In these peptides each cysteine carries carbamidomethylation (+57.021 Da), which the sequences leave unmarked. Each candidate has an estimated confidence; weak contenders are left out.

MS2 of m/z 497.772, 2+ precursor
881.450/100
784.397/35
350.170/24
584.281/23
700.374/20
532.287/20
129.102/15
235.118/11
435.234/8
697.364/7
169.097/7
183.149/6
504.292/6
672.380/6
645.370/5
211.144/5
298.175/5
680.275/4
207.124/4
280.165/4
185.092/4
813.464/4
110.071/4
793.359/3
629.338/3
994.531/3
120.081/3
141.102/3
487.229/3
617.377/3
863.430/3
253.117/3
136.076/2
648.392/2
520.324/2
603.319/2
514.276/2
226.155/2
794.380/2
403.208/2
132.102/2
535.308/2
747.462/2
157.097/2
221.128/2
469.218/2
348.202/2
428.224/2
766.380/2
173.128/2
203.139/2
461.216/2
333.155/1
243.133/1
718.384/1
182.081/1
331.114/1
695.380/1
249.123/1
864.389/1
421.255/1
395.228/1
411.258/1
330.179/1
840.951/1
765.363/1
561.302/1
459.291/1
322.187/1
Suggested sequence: LPSLPHPAY
Assignment confidence: very strong, 99%
Mods: none
Formula: C48H71N11O12
Cleavages seen: 8 of 8
From protein: Natural resistance-associated macrophage protein 1 (SLC11A1, P49279)
Location: 488-496
Labelled peaks: 182.08 y1 | 253.12 y2 | 350.17 y3 | 487.23 y4 | 584.28 y5 | 697.36 y6 | 784.40 y7 | 881.45 y8 | 211.14 b2 | 298.18 b3 | 411.26 b4 | 645.37 b6 | 813.46 b8 | 469.22 y4-H2O | 766.38 y7-H2O | 280.17 b3-H2O | 183.15 a2 | 617.38 a6 | 994.53 precursor | 141.10 int. PA-CO | 157.10 int. PS-CO | 169.10 int. PA | 185.09 int. PS | 207.12 int. PH-CO | 235.12 int. PH | 348.20 int. LPH | 395.23 int. PSLP | 403.21 int. PHPA | 435.23 int. SLPH | 532.29 int. PSLPH | 629.34 int. PSLPHP | 110.07 immonium H | 136.08 immonium Y

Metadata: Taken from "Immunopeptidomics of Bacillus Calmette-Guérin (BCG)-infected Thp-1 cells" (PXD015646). Experimental condition: organism: Homo sapiens infected with Mycobacterium bovis BCG; strain: THP-1; material: macrophage-like cells (PMA-differentiated); treatment: infection with BCG-GFP; extract: HLA class I-bound peptides (W6/32 immunoprecipitation); fraction: pooled even HPLC fractions. Keep in mind that nobody digested this sample with a protease before measuring it. Which instrument? Orbitrap Fusion Lumos.